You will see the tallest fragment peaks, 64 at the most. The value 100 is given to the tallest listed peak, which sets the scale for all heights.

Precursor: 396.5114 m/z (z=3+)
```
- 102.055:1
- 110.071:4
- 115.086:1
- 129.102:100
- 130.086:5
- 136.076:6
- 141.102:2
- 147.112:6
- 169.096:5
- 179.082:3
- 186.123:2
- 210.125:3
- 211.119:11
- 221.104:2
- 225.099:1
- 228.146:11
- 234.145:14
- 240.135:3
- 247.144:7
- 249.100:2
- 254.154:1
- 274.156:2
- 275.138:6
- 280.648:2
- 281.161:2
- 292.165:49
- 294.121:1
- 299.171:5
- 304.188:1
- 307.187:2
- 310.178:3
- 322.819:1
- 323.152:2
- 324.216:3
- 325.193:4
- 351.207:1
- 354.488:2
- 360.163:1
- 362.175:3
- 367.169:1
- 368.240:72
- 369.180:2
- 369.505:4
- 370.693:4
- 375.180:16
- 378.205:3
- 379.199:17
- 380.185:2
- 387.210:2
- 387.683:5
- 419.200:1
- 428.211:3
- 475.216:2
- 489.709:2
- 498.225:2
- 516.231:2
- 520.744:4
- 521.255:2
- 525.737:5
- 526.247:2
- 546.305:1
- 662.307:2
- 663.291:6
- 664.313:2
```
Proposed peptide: M(ox)GQDGHDRGAK
Posterior probability: 90%
PTMs: oxidation on M1; Calculated mass: 1186.5149 Da; Mass error: -2.1 ppm; Share of listed intensity explained: 33%; From protein: methylmalonyl-CoA mutase (Amuc_1983, B2UNS8); Location: 591-601; Protein's organism: Akkermansia muciniphila
Fragment annotation: immonium H at 110.071 | y1-H2O at 129.102 | y1-NH3 at 130.086 | y1 at 147.112 | y7-NH3²⁺ at 362.175 | y7²⁺ at 370.693 | precursor-CH4SO³⁺ at 375.180 | y8-H2O²⁺ at 419.200 | y8²⁺ at 428.211 | y10²⁺ at 520.744 | y5 at 546.305

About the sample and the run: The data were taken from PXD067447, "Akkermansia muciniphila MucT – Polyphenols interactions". The sample derives from Akkermansia muciniphila ATCC BAA-835. Conditions of this sample: strain: MucT (ATCC BAA-835); material: cells; medium: basal medium; treatment: vehicle control; time: 12 h. Peptides were generated by digestion with trypsin. MS2 spectra: HCD, acquired on Orbitrap Exploris 480.